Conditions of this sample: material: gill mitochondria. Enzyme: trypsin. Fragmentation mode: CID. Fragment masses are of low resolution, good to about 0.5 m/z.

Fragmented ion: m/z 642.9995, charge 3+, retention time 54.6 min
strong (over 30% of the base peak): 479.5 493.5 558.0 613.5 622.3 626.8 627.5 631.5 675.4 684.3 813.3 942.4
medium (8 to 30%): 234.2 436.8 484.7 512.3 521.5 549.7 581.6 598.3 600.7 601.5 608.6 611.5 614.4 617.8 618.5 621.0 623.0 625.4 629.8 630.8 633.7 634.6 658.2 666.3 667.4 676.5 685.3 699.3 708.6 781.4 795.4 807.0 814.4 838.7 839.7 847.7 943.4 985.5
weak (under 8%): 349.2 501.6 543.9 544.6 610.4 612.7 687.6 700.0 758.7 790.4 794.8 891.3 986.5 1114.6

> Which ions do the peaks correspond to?
mz,ion
234.2,y2
349.2,y3
512.3,y4
684.3,y6
813.3,y7
942.4,y8
521.5,y9^2+
626.8,y11^2+
675.4,b6
985.5,b9
493.5,b9^2+
1114.6,b10
558.0,b10^2+
622.3,b11^2+
658.2,b12^2+
708.6,b13^2+
847.7,b15^2+
666.3,y6-18
617.8,y11-18^2+
613.5,b11-18^2+ or y5
676.5,b6 iso1
685.3,y6 iso1
814.4,y7 iso1
943.4,y8 iso1
986.5,b9 iso1

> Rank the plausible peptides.
1. TPIHLIPNVEEATYDSK - 99%

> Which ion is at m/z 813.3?
The peak at m/z 813.3 comes from y7, that is, the last 7 residues (EATYDSK), charge 1+.

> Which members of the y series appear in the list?
y2, y3, y4, y6, y7, y8, y9 and y11.

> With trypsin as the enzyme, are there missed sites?
No missed sites.